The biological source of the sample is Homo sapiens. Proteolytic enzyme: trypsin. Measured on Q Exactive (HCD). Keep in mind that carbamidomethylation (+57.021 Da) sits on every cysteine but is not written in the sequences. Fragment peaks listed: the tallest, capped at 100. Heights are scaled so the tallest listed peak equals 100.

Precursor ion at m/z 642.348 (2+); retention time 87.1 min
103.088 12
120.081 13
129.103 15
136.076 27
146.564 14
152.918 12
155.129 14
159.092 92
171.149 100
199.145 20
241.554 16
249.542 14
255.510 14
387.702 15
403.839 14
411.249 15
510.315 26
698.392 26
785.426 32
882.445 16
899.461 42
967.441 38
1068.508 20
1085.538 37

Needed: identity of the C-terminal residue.
That is lysine (K).

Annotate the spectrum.
155.129 [y1]; 411.249 [y3]; 510.315 [y4]; 698.392 [y6]; 785.426 [y7]; 899.461 [y8]; 1085.538 [y9]; 199.145 [b2]; 882.445 [y8-17]; 1068.508 [y9-17]; 171.149 [a2]; 159.092 [immonium W]

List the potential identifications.
VVWNSSTVQQK[+8.0142] (confidence 0.99)

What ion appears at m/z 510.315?
The peak at m/z 510.315 is the ion y4, which here means the last 4 residues (VQQK), charge 1+.

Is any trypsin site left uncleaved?
No site was missed.

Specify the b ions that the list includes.
b2.

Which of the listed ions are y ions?
y1, y3, y4, y6, y7, y8 and y9.